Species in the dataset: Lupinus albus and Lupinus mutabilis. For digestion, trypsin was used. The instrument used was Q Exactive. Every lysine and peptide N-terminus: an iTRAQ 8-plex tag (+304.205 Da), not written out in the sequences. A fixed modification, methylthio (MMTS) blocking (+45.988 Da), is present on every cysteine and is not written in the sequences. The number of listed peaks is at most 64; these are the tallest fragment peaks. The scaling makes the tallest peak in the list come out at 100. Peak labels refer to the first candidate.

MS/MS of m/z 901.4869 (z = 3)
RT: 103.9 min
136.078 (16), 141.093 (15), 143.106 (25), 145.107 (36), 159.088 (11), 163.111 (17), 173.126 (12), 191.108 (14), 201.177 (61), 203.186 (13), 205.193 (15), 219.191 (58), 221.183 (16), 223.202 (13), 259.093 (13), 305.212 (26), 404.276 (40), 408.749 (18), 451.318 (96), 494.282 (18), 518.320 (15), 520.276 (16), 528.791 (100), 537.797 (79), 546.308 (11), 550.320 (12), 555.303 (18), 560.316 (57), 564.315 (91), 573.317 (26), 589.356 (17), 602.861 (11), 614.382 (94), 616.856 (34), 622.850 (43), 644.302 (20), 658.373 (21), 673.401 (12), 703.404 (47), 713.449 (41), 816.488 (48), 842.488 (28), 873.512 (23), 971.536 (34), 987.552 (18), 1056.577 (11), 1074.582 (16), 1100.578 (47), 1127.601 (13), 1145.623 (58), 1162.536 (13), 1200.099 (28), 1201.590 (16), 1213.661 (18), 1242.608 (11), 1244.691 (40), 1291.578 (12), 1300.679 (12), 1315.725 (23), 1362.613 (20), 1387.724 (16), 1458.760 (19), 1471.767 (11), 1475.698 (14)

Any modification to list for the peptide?
No, none to report.

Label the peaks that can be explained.
y1 +K at 451.318, y2 +Y at 614.382, y3 +V at 713.449, y4 +E at 842.488, y5 +E at 971.536, y6 +E at 1100.578, y7 +I at 1213.661, y9 +SS at 1387.724, y10 +A at 1458.760, b1 +V at 404.276, b2 +N at 518.320, b3 +A at 589.356, b4 +N at 703.404, b5 +I at 816.488, b6 +G at 873.512, b7 +N at 987.552, b8 +S at 1074.582, b9 +A at 1145.623, b10 +V at 1244.691, b11 +A at 1315.725, b8-H2O at 1056.577, b9-H2O at 1127.601, b13-H2O at 1471.767, int(EE) at 259.093, whole tag at 305.212

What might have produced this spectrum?
VNANIGNSAVASSIEEEVYK 99%

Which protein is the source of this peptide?
Putative phosphomethylpyrimidine synthase (Lalb_Chr17g0345001, A0A6A4NUQ2, Lupinus albus), residues 229 to 248 (shared; other genes: 1).

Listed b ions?
b1, b2, b3, b4, b5, b6, b7, b8, b9, b10 and b11.

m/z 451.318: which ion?
m/z 451.318 is assigned as y1, that is, the last residue (K), charge 1+.

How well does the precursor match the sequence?
With a calculated m/z of 901.4867, the error comes to +0.2 ppm.